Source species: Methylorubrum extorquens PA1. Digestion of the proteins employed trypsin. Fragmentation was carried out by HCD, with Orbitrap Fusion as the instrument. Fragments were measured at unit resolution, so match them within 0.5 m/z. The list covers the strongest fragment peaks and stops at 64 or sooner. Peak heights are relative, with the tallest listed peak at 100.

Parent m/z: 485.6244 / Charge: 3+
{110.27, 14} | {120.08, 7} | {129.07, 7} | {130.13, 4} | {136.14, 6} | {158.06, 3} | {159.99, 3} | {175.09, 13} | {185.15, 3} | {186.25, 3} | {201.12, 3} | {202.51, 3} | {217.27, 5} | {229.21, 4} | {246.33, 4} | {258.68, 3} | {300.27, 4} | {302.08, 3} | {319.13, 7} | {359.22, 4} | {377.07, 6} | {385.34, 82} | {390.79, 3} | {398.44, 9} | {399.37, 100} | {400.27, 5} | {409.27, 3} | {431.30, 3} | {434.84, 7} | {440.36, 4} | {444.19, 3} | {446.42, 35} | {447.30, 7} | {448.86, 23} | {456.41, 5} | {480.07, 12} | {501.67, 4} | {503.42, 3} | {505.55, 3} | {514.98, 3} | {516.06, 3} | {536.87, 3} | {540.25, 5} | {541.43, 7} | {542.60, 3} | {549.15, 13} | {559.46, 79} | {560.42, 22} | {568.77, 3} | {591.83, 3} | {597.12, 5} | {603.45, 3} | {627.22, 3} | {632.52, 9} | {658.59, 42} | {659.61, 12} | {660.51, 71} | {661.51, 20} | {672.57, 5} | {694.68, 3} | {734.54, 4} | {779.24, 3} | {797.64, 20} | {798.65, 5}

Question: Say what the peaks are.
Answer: 175.09 -> y1+ +R | 246.33 -> y2+ +A | 446.42 -> y4+ +SL | 559.46 -> y5+ +I | 658.59 -> y6+ +V | 398.44 -> y7++ +H | 536.87 -> y10++ +YGG | 603.45 -> b5+ | 660.51 -> b6+ +G | 797.64 -> b7+ +H | 399.37 -> b7++ | 448.86 -> b8++ +V | 505.55 -> b9++ +I | 549.15 -> b10++ +S | 229.21 -> y2-NH3+ | 541.43 -> y5-H2O+ | 480.07 -> p-H2O+++ | 110.27 -> H immonium | 136.14 -> Y immonium | 447.30 -> y4+ 13C | 542.60 -> y5-H2O+ 13C | 560.42 -> y5+ 13C | 659.61 -> y6+ 13C | 661.51 -> b6+ 13C | 798.65 -> b7+ 13C

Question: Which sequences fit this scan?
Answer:
1. RLIYGGHVISLAR (98%)

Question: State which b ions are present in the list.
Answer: b5, b6, b7, b8, b9 and b10.

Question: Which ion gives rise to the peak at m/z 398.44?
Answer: m/z 398.44 is assigned as y7++, that is, the last 7 residues (HVISLAR), charge 2+.

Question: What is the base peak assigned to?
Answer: That peak, m/z 399.37, is b7++: the first 7 residues (RLIYGGH), charge 2+.